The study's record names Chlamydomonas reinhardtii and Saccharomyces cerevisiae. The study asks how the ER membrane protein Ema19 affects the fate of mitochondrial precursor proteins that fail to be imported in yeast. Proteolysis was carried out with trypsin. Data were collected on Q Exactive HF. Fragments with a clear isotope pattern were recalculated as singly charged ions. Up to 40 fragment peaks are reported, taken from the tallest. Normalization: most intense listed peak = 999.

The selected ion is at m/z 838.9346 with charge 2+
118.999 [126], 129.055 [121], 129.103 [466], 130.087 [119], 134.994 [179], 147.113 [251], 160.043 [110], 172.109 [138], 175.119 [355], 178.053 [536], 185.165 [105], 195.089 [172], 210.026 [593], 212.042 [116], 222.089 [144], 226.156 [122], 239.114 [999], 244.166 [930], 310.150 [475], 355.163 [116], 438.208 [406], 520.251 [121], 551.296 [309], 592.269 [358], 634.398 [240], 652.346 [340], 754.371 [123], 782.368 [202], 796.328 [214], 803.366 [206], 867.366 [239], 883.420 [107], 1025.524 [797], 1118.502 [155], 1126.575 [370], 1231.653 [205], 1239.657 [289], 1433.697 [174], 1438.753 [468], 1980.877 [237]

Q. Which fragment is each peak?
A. 129.103 is y1-H2O, 130.087 is y1-NH3, 147.113 is y1, 226.156 is y2-H2O, 239.114 is b2, 244.166 is y2, 310.150 is b3, 355.163 is int PEQ, 438.208 is b4, 551.296 is b5, 652.346 is b6, 1025.524 is y9, 1118.502 is b10-NH3, 1126.575 is y10, 1239.657 is y11, 1433.697 is b13, 1438.753 is y13

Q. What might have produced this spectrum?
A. THAQLTPEQEQGIPK [99%]

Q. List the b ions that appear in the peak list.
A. b2, b3, b4, b5, b6 and b13.

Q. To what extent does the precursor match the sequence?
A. Compared with the calculated m/z (838.9338), the error amounts to +1.0 ppm.

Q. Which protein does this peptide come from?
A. Ribosome biogenesis protein SSF1 (SSF1, P38789, Saccharomyces cerevisiae), residues 10 to 24.